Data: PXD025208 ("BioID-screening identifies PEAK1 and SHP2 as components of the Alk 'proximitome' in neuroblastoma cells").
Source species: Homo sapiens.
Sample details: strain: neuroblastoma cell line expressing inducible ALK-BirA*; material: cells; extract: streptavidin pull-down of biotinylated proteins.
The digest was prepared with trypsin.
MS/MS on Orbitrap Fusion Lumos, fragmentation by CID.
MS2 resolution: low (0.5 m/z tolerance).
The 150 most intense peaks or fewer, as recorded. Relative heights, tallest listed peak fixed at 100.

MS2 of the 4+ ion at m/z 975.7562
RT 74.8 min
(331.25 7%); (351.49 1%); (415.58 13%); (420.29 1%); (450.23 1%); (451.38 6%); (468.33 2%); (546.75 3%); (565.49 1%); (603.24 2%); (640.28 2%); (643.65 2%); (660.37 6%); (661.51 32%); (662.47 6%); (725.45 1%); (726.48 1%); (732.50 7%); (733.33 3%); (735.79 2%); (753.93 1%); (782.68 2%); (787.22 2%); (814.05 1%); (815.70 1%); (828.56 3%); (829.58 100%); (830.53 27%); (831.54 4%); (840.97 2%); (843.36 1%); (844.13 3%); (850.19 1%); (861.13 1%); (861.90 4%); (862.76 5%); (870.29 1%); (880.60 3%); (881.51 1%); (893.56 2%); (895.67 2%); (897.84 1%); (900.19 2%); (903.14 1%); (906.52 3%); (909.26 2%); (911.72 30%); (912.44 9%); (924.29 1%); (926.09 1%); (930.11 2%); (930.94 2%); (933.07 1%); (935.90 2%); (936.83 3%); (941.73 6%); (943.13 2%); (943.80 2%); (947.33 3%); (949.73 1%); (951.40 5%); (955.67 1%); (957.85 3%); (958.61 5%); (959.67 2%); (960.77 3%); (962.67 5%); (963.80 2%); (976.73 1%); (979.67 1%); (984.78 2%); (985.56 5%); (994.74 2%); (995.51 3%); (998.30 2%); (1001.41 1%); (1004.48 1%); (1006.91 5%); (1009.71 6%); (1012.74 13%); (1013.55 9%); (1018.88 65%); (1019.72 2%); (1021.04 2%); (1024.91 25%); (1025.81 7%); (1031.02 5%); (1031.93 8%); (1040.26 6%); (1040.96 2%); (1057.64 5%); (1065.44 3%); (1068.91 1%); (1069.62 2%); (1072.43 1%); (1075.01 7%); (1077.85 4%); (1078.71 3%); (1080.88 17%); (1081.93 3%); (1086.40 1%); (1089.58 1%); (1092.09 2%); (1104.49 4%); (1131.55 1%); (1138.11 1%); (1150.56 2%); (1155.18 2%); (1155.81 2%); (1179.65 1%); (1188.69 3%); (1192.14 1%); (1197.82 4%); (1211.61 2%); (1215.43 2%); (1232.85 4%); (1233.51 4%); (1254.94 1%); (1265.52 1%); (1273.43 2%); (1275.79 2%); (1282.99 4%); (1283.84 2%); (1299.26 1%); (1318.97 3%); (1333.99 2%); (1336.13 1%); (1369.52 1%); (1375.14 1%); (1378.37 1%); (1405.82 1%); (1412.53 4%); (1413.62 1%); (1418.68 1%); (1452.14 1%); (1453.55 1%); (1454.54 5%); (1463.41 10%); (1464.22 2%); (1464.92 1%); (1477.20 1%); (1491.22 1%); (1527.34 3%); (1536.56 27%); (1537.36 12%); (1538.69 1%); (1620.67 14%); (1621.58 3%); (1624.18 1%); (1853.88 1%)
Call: FQDHQDHALLLSTTDVPASESATVTSATFPAPIK(+304.21) (very strong)
Modified residues: a TMTpro tag on K34
Intensity explained: 55%
From protein: ALK tyrosine kinase receptor (ALK, Q9UM73)
Location: 511-544
Organism: Homo sapiens
Neutral mass: 3898.996 Da
Stretches of unproven order: F1-L9, L10-T13, T14-D15, P17-A18, S19-F29, P32-I33
Fragment assignments: [(331.25, "y3^2+"), (415.58, "y5^2+"), (451.38, "y1"), (546.75, "b9^2+"), (661.51, "y3"), (662.47, "y3 iso1"), (732.50, "y4"), (733.33, "y4 iso1"), (829.58, "y5"), (830.53, "y5 iso1"), (861.90, "b15^2+"), (911.72, "b16^2+"), (958.61, "y6-H2O"), (959.67, "y6-H2O iso1"), (995.51, "b18^2+"), (1018.88, "b29-H2O^3+ or b29-NH3^3+"), (1024.91, "b29^3+"), (1040.26, "y18^2+"), (1080.88, "b31^3+ or y19-H2O^2+"), (1197.82, "y21^2+"), (1536.56, "b29^2+"), (1620.67, "b31^2+")]